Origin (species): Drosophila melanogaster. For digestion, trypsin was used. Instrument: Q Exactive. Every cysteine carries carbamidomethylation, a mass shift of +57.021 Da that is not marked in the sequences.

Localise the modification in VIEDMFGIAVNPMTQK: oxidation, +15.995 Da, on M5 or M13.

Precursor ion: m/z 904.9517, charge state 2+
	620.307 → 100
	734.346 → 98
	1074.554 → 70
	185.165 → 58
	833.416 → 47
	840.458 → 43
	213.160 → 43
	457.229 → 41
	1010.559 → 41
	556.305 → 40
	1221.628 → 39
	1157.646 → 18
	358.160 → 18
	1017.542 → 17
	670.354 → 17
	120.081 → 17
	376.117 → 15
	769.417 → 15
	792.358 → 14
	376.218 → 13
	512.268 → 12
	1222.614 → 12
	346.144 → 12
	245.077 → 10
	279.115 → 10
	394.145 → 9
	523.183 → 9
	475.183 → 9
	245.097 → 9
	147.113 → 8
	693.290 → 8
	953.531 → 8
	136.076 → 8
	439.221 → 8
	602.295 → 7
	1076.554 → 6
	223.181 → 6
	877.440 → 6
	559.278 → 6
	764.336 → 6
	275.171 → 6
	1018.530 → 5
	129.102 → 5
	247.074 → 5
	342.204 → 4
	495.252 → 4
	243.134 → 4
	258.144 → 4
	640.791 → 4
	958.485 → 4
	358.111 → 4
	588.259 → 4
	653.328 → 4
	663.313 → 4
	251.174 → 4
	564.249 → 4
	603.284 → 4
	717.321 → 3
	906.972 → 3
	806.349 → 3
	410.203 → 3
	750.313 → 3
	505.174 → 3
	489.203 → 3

M13 carries the modification: VIEDMFGIAVNPM[+15.9949]TQK. The site that agrees with y5 at 620.307, y7 at 833.416 and y10 at 1074.554 is M13 and not M5.

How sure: almost certain
Annotated peaks: 147.113 is y1, 275.171 is y2, 376.218 is y3, 620.307 is y5, 734.346 is y6, 833.416 is y7, 1017.542 is y9, 1074.554 is y10, 1221.628 is y11, 213.160 is b2, 342.204 is b3, 457.229 is b4, 792.358 is b7, 129.102 is y1-18, 258.144 is y2-17, 556.305 is y5-64, 602.295 is y5-18, 603.284 is y5-17, 670.354 is y6-64, 769.417 is y7-64, 840.458 is y8-64, 1010.559 is y10-64, 439.221 is b4-18, 717.321 is b6-18, 185.165 is a2, 243.134 is internal IE, 245.077 is internal ED, 245.097 is internal PM[+15.9949], 247.074 is internal DM, 279.115 is internal MF, 346.144 is internal PM[+15.9949]T, 358.160 is internal IED, 376.117 is internal EDM, 394.145 is internal DMF, 489.203 is internal IEDM, 523.183 is internal EDMF, 120.081 is imm. F